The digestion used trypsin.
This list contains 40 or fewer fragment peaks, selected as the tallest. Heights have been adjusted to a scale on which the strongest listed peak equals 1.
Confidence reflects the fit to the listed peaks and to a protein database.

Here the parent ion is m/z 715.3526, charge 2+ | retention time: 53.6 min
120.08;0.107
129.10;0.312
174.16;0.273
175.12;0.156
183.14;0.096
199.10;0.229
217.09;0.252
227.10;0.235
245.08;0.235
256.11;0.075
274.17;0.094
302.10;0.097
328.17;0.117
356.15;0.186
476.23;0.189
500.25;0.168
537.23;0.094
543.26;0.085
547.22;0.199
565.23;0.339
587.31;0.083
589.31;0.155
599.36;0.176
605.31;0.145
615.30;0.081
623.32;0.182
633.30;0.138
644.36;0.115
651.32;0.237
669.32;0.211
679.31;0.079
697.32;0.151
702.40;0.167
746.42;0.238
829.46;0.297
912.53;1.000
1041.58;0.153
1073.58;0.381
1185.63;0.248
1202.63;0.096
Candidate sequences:
* DEGSEPILIWDR	confident, 99%
Mods: none
Chemical formula: C63H96N16O22
Monoisotopic mass: 1428.6885 Da
Bonds covered: 8 of 11
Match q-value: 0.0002
Measured neutral mass: 1428.691 Da
Residues the ladder does not order: D1-E2, P6-I7, W10-D11
Peak assignments: 175.12 (y1) | 302.10 (b3) | 476.23 (y3) | 589.31 (y4) | 702.40 (y5) | 912.53 (y7) | 1041.58 (y8) | 1185.63 (y10)